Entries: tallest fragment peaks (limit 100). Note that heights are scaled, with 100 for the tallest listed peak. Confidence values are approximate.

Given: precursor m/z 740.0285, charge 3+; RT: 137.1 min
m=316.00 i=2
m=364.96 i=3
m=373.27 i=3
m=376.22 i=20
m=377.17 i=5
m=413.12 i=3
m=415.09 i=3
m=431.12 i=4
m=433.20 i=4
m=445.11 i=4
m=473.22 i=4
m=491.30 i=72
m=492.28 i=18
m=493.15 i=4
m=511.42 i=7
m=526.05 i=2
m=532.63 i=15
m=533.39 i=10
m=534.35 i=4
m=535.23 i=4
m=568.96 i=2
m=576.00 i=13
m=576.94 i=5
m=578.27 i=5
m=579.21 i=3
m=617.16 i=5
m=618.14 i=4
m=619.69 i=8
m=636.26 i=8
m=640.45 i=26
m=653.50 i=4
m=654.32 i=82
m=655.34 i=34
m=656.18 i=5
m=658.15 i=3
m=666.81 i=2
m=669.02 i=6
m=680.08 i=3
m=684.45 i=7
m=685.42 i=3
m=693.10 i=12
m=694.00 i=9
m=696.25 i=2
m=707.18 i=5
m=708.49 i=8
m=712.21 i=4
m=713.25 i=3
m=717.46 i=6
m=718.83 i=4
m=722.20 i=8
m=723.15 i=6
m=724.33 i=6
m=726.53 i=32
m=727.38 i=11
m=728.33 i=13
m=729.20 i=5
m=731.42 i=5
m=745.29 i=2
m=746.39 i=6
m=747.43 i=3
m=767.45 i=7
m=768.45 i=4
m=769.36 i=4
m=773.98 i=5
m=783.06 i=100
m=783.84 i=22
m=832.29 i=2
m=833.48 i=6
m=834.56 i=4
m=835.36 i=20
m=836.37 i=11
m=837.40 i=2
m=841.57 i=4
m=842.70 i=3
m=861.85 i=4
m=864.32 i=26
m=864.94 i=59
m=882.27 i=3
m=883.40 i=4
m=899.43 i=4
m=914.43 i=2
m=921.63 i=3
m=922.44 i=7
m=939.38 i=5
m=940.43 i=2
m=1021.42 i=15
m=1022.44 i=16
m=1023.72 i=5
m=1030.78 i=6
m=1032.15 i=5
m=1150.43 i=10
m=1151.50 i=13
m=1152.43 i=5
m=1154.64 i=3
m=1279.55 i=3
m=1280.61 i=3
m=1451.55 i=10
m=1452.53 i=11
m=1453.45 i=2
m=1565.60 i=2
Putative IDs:
  [+229.1629]-YGQEQWEEGDLYDK[+229.1629]	confident
Modified residues: a TMT 6/10/11-plex tag on the N-terminus and a TMT 6/10/11-plex tag on K14 | Molecular formula: C94[13C]8H146N20[15N]2O33 | Share of listed intensity explained: 54% | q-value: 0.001 | Protein match: Titin (Ttn, A2ASS6) | Protein positions: 1690-1703 | Neutral mass: 2217.064 Da | Order not shown by the fragments: Y1-Q3, E4-Q5, G9-D10
Identified fragments:
ion	m/z
y(1)+	376.22
y(1)+ isotope	377.17
y(2)-H2O+	473.22
y(2)+	491.30
y(2)+ isotope	492.28
b(7)++	576.00
b(3)+	578.27
y(3)-H2O+	636.26
b(8)++	640.45
y(3)+	654.32
y(3)+ isotope	655.34
b(10)++	726.53
y(4)+	767.45
y(4)+ isotope	768.45
b(11)++	783.06
b(5)+	835.36
b(5)+ isotope	836.37
b(12)++ or y(5)-H2O+	864.32
y(6)+	939.38
y(6)+ isotope	940.43
b(6)+	1021.42
b(7)+	1150.43
b(8)+	1279.55
b(10)+	1451.55

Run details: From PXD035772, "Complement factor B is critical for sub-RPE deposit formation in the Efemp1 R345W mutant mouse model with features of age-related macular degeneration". The sample is from Mus musculus. Proteolysis: trypsin. Instrument and fragmentation method: Orbitrap Fusion Lumos, CID. Fragment m/z values are accurate only to about 0.5.